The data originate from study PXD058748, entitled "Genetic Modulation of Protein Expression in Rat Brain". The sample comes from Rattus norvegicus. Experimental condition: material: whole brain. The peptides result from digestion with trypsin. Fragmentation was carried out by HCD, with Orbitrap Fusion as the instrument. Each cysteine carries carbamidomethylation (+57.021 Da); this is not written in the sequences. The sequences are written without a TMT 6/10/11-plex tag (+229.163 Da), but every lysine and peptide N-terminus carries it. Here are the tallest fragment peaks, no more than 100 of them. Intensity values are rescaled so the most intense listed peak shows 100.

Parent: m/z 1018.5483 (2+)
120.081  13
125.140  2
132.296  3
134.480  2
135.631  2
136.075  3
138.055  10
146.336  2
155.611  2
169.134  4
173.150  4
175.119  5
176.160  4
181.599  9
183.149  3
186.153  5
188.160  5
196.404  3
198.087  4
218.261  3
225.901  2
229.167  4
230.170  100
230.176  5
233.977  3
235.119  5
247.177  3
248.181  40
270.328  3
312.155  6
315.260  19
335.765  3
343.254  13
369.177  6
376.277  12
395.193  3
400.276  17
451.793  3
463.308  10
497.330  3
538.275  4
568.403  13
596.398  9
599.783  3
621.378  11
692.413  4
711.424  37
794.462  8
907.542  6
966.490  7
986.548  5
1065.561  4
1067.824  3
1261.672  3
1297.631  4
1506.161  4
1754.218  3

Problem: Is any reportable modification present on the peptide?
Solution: Yes, specifically oxidation on M6.

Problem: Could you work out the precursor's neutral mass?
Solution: With 1.00728 as the proton mass, (m/z − 1.00728) × 2 = 2035.082 Da.

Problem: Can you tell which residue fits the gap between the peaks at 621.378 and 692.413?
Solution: The observed gap, 71.035, agrees with the residue mass of alanine (A), 71.037.

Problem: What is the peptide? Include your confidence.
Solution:
- LGPVDM[Oxidation]LVNCAGTSK (confidence 99%)

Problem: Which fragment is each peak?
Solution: 230.170 tag ion; 312.155 internal-PVD; 315.260 a1; 343.254 b1; 369.177 internal-GPVD; 376.277 y1; 400.276 b2; 463.308 y2; 497.330 b3; 568.403 a4; 596.398 b4; 621.378 y4; 692.413 y5; 711.424 b5; 794.462 b6-CH4SO; 907.542 b7-CH4SO; 966.490 y7; 986.548 precursor-CH4SO^2; 1065.561 y8; 1261.672 y10-CH4SO